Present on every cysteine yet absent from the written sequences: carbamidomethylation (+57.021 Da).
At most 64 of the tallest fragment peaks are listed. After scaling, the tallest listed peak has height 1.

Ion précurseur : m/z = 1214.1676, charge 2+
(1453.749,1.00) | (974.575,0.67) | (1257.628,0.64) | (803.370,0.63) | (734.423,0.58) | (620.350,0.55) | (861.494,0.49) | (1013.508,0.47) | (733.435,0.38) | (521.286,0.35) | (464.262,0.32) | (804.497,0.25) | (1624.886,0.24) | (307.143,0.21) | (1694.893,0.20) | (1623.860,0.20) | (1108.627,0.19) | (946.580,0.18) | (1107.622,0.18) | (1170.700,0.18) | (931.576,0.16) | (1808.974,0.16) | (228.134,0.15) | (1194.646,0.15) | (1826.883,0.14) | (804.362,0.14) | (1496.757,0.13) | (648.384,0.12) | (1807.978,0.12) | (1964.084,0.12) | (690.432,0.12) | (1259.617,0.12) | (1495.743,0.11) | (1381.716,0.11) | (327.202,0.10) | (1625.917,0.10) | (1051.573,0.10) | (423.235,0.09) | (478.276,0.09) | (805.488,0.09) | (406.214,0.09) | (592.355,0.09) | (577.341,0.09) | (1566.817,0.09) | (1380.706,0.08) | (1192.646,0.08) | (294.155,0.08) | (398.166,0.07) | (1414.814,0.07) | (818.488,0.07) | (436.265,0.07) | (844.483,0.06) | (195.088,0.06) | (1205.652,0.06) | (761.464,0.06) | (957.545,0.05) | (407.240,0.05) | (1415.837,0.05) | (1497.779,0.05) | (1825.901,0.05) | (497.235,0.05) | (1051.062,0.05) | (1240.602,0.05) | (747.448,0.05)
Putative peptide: (carb)-AIVHGVIAGIPVPFPLPNADVCK (0.80)
Measured neutral mass: 2426.321 Da
Annotation: 307.143 = y2 | 406.214 = y3 | 803.370 = y7 | 1013.508 = y9 | 1257.628 = y11 | 1453.749 = y13 | 1623.860 = y15 | 1694.893 = y16 | 1807.978 = y17 | 1051.062 = y20^2 | 228.134 = b2 | 327.202 = b3 | 464.262 = b4 | 521.286 = b5 | 620.350 = b6 | 733.435 = b7 | 861.494 = b9 | 974.575 = b10 | 1170.700 = b12 | 1414.814 = b14 | 1240.602 = y11-17 | 436.265 = a4 | 592.355 = a6 | 946.580 = a10 | 1205.652 = precursor-17^2 | 195.088 = HG internal | 294.155 = VHG internal | 398.166 = PNAD internal | 407.240 = IVHG internal | 497.235 = PNADV internal | 1808.974 = y17 13C

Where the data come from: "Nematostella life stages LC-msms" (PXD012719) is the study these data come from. The specimen is from Nematostella vectensis. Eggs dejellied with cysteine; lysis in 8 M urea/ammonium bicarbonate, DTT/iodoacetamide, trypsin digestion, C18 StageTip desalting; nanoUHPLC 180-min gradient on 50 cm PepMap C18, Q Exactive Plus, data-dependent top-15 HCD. The proteins had been digested by trypsin. The peptide ions were fragmented by HCD.